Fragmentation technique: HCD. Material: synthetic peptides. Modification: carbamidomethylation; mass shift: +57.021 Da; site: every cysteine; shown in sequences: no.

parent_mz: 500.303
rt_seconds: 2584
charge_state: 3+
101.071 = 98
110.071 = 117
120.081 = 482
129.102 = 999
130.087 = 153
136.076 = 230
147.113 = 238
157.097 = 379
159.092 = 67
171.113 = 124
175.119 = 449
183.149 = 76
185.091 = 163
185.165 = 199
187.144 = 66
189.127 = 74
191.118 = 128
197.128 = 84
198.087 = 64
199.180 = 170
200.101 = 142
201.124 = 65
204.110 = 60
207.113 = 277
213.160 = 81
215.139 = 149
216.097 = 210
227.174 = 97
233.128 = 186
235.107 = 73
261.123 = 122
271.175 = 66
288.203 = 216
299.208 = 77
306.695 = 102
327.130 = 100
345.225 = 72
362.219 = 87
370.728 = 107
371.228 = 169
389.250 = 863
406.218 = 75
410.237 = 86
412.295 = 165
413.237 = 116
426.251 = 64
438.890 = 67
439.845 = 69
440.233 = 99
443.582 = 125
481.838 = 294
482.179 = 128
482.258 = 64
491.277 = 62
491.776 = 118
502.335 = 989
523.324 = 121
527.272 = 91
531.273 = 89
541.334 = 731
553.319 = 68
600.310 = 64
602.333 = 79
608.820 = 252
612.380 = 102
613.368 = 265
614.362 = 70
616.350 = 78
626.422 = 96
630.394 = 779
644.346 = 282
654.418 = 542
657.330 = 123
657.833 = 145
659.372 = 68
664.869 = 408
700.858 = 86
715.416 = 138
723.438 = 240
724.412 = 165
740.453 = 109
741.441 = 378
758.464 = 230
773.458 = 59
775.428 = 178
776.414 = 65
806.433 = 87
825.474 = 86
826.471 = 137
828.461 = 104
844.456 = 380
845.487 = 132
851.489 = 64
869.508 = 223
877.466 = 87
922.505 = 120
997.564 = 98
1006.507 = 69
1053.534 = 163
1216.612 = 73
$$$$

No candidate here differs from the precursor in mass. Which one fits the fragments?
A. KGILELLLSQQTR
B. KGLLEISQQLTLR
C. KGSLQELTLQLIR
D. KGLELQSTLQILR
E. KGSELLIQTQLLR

Candidate B: KGLLEISQQLTLR. b and y ions matched: 8 for A, 13 for B, 2 for C, 5 for D and 7 for E.

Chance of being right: 0.99
Fragment ions: 101.071: immonium Q, 171.113: internal GL, 175.119: y1, 187.144: internal LT-CO, 197.128: internal LT-H2O, 198.087: internal SQ-H2O, 199.180: internal LL-CO, 201.124: internal IS, 215.139: internal LT, 216.097: internal SQ, 227.174: internal LL, 288.203: y2, 299.208: b3, 306.695: y5-H2O++, 370.728: y6-H2O++, 371.228: b7++, 389.250: y3, 412.295: b4, 413.237: internal GLLE, 426.251: b8-H2O++, 502.335: y4, 523.324: b5-H2O, 541.334: b5, 612.380: y5-H2O, 613.368: y5-NH3, 626.422: a6, 630.394: y5, 654.418: b6, 723.438: b7-H2O, 828.461: y7-NH3, 845.487: y7, 869.508: b8, 997.564: b9
Probably mixed in: VIAPLEAFKMPQR (3+, m/z 500.62): 213.160: b2, 531.273: y4, 806.433: y6, 877.466: y7, 1006.507: y8